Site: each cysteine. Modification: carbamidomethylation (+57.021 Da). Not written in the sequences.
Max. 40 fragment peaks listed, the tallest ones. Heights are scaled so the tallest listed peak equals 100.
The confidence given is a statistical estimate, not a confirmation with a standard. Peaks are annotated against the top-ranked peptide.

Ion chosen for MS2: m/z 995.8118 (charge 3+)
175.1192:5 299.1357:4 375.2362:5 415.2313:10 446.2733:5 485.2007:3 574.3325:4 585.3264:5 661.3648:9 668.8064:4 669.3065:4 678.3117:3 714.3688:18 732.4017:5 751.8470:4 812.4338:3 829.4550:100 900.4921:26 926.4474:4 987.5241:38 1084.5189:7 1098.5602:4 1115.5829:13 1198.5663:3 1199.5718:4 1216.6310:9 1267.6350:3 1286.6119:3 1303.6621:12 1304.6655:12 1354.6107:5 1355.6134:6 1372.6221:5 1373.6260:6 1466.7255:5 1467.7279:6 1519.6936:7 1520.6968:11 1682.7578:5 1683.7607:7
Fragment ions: 175.1192: y1; 375.2362: y3; 446.2733: y4; 574.3325: y5; 661.3648: y6; 732.4017: y7; 829.4550: y8; 415.2313: y8++; 900.4921: y9; 987.5241: y10; 1115.5829: y11; 1216.6310: y12; 1303.6621: y13; 1466.7255: y14; 585.3264: b5; 714.3688: b6; 926.4474: b8; 1084.5189: b10; 1198.5663: b11; 1372.6221: b13; 1519.6936: b14; 1682.7578: b15; 812.4338: y8-NH3; 1098.5602: y11-NH3; 1354.6107: b13-H2O; 485.2007: int. SSFY; 1199.5718: b11 M+1; 1304.6655: y13 M+1; 1355.6134: b13-H2O M+1; 1373.6260: b13 M+1; 1467.7279: y14 M+1; 1520.6968: b14 M+1; 1683.7607: b15 M+1
Rank 1: KLDVEEPDSANSSFYSTQSAPASQASLR - secure
Molecular formula: C126H197N35O49
Theoretical neutral mass: 2984.3999 Da
Mass error: +4.6 ppm
Bond coverage: 19 of 27
Stretches of unproven order: K1-E5, P7-D8, S9-A10, S26-L27

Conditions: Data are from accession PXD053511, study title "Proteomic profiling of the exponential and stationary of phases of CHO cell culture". The material is from Cricetulus griseus. The protease here was trypsin. Acquisition: HCD on Orbitrap Eclipse.